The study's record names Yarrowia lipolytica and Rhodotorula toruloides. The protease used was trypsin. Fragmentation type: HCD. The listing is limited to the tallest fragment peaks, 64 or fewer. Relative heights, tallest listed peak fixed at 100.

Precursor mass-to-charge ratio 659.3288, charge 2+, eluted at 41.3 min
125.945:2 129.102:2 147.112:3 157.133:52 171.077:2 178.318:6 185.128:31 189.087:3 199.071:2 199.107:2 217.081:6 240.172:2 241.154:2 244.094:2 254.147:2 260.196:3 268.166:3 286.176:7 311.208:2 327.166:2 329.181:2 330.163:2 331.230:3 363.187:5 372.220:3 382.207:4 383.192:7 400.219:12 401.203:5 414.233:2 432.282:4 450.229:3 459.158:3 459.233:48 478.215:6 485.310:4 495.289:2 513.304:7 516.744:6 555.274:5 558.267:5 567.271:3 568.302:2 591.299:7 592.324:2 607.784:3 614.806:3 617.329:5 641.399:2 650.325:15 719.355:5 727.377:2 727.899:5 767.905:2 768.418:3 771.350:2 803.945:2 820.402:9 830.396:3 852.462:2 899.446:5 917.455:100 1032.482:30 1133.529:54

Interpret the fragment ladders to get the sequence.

The neutral mass is 1316.643 Da for the 2+ precursor at m/z 659.3288.

The y-ion series, read from the C-terminus, with a start of 19.018 (water plus a proton):
y1 147.112: +128.094 = K
y3 363.187: +216.075 = a gap that could be D + T, or E + S
y4 478.215: +115.028 = D
y5 591.299: +113.084 = L/I
y6 719.355: +128.056 = Q
y7 820.402: +101.047 = T
y8 917.455: +97.053 = P
y9 1032.482: +115.027 = D
y10 1133.529: +101.047 = T
Last y -> MH+ (whole peptide): 184.12 = a gap that could be A + L/I

The b ions, taken from the N-terminus, build up from a proton (1.007):
b2 185.128: +184.121 = a gap that could be A + L/I
b3 286.176: +101.048 = T
b4 401.203: +115.027 = D

From these steps alone: {184.121}TDPTQLD{216.075}K. I and L are not distinguished.

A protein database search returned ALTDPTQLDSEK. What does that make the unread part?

184.121: AL, 184.121 by calculation
216.075: SE, 216.075 by calculation
Peptide mass: 1316.646 Da (calculated).

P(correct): 99%
Fragment annotation: 147.112 is y1 | 363.187 is y3 | 478.215 is y4 | 591.299 is y5 | 719.355 is y6 | 820.402 is y7 | 917.455 is y8 | 459.233 is y8^2 | 1032.482 is y9 | 516.744 is y9^2 | 1133.529 is y10 | 567.271 is y10^2 | 185.128 is b2 | 286.176 is b3 | 401.203 is b4 | 129.102 is y1-H2O | 899.446 is y8-H2O | 450.229 is y8-H2O^2 | 558.267 is y10-H2O^2 | 614.806 is y11-H2O^2 | 268.166 is b3-H2O | 383.192 is b4-H2O | 157.133 is a2 | 650.325 is precursor-H2O^2 | 189.087 is internal-TD-CO | 199.071 is internal-TD-H2O | 199.107 is internal-PT | 217.081 is internal-TD | 327.166 is internal-PTQ | 330.163 is internal-LTD | 555.274 is internal-PTQLD